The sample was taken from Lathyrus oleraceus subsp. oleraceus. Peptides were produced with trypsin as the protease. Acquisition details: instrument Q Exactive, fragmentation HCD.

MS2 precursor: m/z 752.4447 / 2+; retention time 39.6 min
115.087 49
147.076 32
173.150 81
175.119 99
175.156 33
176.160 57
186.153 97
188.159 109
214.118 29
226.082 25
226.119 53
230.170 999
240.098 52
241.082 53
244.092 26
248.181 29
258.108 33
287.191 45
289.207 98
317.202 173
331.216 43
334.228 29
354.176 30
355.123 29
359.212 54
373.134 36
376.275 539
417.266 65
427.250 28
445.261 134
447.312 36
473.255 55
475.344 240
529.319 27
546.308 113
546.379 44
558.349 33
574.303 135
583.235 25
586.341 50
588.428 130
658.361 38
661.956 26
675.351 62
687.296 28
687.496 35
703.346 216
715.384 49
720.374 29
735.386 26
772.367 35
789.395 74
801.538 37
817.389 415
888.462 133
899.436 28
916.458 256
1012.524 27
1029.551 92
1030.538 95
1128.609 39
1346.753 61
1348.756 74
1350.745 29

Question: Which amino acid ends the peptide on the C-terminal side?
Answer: It is lysine (K).

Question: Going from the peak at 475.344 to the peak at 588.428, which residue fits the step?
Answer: gap=113.084; residue=leucine or isoleucine (L/I); residue mass=113.084

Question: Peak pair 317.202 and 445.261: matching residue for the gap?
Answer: A residue mass of 128.059, that of glutamine (Q), matches the observed gap of 128.059.

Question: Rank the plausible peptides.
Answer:
1. [TMT6plex]-SQEENVIVK[TMT6plex], 99%

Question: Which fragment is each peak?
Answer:
| m/z | ion |
|---|---|
| 214.118 | int. NV |
| 226.082 | int. EN-H2O |
| 230.170 | tag ion |
| 240.098 | int. QE-H2O |
| 244.092 | int. EN |
| 258.108 | int. QE |
| 289.207 | a1 |
| 317.202 | b1 |
| 355.123 | int. EEN-H2O |
| 373.134 | int. EEN |
| 376.275 | y1 |
| 417.266 | a2 |
| 427.250 | b2-H2O |
| 445.261 | b2 |
| 475.344 | y2 |
| 546.308 | a3 |
| 574.303 | b3 |
| 588.428 | y3 |
| 675.351 | a4 |
| 687.496 | y4 |
| 703.346 | b4 |
| 789.395 | a5 |
| 801.538 | y5 |
| 817.389 | b5 |
| 888.462 | a6 |
| 899.436 | b6-NH3 |
| 916.458 | b6 |
| 1128.609 | b8 |

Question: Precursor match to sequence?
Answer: The calculated m/z equals 752.4428; accordingly, the error equals +2.6 ppm.

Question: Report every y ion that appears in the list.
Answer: y1, y2, y3, y4 and y5.

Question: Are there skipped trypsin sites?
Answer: It has none.